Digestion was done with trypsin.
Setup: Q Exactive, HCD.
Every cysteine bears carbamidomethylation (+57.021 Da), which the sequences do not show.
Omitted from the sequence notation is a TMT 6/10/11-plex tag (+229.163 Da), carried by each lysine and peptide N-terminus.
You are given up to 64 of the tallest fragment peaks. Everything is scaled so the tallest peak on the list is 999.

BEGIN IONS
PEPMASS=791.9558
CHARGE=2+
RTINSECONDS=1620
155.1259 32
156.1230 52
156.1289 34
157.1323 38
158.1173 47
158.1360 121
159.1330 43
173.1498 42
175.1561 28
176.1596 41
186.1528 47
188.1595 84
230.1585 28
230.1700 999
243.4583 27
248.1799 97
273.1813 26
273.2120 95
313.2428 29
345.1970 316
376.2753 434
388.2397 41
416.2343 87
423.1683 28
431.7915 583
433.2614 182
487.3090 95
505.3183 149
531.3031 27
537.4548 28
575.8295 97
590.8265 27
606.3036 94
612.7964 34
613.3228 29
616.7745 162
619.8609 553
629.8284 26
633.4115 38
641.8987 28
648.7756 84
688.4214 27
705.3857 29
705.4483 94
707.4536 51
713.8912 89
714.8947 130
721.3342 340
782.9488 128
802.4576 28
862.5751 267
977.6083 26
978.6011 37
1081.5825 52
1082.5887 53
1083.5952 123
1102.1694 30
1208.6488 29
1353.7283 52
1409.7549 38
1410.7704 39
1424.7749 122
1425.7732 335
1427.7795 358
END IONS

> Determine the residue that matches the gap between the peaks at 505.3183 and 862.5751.
The spacing comes out at 357.2568. That corresponds to lysine (K) with a TMT 6/10/11-plex tag, residue mass 357.2579.

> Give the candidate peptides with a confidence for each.
- DAW[+3.9949]DKEK, probability 90%

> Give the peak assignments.
230.17 is cleaved tag; 345.20 is b1; 376.28 is y1; 388.24 is a2; 416.23 is b2; 487.31 is y2-H2O; 505.32 is y2; 575.83 is y5-NH3 2+; 606.30 is b3; 619.86 is y6 2+; 721.33 is b4; 782.95 is precursor-H2O 2+; 862.58 is y3; 977.61 is y4